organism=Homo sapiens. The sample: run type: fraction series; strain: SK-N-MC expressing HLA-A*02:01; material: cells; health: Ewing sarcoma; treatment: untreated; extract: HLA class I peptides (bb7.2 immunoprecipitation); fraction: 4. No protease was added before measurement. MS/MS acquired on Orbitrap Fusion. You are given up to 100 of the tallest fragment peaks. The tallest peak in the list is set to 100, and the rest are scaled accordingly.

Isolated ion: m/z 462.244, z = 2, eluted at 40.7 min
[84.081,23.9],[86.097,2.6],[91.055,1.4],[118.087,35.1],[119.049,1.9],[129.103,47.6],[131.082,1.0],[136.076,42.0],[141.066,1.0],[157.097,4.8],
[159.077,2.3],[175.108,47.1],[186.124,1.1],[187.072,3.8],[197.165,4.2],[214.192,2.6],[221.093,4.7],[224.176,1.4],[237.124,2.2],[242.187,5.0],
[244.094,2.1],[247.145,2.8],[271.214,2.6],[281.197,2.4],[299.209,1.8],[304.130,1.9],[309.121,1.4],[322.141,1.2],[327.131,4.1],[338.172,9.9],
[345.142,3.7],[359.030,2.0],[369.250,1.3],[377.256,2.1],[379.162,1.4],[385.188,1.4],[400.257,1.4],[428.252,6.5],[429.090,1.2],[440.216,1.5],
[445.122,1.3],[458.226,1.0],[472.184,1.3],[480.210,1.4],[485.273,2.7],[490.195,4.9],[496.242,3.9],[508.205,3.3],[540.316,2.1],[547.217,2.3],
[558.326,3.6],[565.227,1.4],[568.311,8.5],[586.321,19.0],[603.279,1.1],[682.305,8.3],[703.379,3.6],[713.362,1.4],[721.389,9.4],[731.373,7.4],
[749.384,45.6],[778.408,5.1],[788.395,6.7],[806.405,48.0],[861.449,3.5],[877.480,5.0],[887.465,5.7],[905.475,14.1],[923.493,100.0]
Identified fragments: 118.087: y_1; 175.108: y_2; 338.172: y_3; 496.242: y_5; 682.305: y_7; 242.187: b_2; 299.209: b_3; 428.252: b_4; 485.273: b_5; 586.321: b_6; 749.384: b_7; 806.405: b_8; 157.097: y_2-H2O; 224.176: b_2-H2O; 281.197: b_3-H2O; 568.311: b_6-H2O; 731.373: b_7-H2O; 788.395: b_8-H2O; 214.192: a_2; 271.214: a_3; 400.257: a_4; 558.326: a_6; 721.389: a_7; 778.408: a_8; 131.082: int(GT-CO); 141.066: int(GT-H2O); 159.077: int(GT); 187.072: int(GE); 221.093: int(YG); 244.094: int(GEG); 304.130: int(GTY-H2O); 322.141: int(GTY); 345.142: int(GEGT); 379.162: int(GTYG); 84.081: immonium K-NH3; 86.097: immonium L/I; 136.076: immonium Y
ID: KIGEGTYGV
Confidence: good, 90%
Elemental formula: C41H66N10O14
Theoretical neutral mass: 922.4760 Da
Explained intensity: 62%
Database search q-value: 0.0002
Stretches of unproven order: K1-I2